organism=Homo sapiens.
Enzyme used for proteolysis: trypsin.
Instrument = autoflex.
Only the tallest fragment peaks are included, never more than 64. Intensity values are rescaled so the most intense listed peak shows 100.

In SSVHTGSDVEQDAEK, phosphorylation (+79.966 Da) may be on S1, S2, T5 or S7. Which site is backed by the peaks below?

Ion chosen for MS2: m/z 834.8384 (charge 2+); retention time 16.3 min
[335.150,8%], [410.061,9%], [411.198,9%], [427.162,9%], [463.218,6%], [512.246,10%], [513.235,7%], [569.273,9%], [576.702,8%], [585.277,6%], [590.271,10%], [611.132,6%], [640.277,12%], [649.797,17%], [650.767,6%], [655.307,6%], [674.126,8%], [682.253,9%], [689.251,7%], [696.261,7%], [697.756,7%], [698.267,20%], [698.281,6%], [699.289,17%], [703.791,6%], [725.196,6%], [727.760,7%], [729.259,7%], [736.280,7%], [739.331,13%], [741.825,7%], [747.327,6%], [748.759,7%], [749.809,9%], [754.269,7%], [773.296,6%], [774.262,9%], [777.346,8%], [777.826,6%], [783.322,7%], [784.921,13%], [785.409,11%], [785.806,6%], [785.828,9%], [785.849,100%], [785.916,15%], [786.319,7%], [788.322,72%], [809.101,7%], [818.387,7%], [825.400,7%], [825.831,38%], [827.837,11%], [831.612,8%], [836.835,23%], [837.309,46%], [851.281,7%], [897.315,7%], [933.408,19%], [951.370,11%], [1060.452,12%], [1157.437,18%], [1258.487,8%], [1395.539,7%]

Evidence: b5 at 512.246, b6 at 569.273 and y10 at 1157.437. Fits S7. Does not fit T5. Modification at S7 explains b4 at 411.198, b5 at 512.246 and y10 at 1157.437; modification at S2 does not. The assignment to S7 agrees with b4 at 411.198, b5 at 512.246 and y10 at 1157.437, while the assignment to S1 does not. Answer: S7 (SSVHTGS[+79.9663]DVEQDAEK).

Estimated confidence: very high
What each peak is:
411.198: b4
512.246: b5
569.273: b6
590.271: y5
698.281: y12++
736.280: b7
785.849: precursor-H3PO4++
818.387: y7
825.831: precursor-H2O++
851.281: b8
933.408: y8
1157.437: y10
1258.487: y11
1395.539: y12